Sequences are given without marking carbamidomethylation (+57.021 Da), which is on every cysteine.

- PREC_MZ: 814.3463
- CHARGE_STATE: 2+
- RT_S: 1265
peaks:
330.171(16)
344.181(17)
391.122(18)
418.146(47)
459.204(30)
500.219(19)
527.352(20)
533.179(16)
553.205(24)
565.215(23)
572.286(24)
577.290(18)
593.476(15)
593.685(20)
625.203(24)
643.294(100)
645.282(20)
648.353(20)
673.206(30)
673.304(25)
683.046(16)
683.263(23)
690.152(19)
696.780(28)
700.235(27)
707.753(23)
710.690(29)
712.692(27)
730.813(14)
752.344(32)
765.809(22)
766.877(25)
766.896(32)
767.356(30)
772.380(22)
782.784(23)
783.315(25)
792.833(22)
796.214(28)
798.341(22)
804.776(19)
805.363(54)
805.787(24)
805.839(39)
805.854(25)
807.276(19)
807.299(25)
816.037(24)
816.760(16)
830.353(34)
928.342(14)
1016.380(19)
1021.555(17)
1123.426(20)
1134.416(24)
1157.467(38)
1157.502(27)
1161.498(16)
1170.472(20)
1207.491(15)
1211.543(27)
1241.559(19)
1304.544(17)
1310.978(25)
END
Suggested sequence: Y(+79.97)VKPTEPVTDY(+79.97)R
Probability: 90%
Intensity explained: 18%; Backbone bonds with an ion: 5 of 11; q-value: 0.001; Protein match: RNA exonuclease 4 (REXO4, Q9GZR2); Location: 279-290
Matched peaks: 418.146 -> y2; 533.179 -> y3; 643.294 -> y10++; 798.341 -> b6; 805.839 -> precursor-NH3++; 830.353 -> y6; 1157.502 -> y9

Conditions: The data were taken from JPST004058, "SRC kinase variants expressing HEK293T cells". Organism: Homo sapiens. Sample details: strain: HEK293T; material: cell lysate; extract: TiO2 phosphopeptide enrichment. The protease used was trypsin.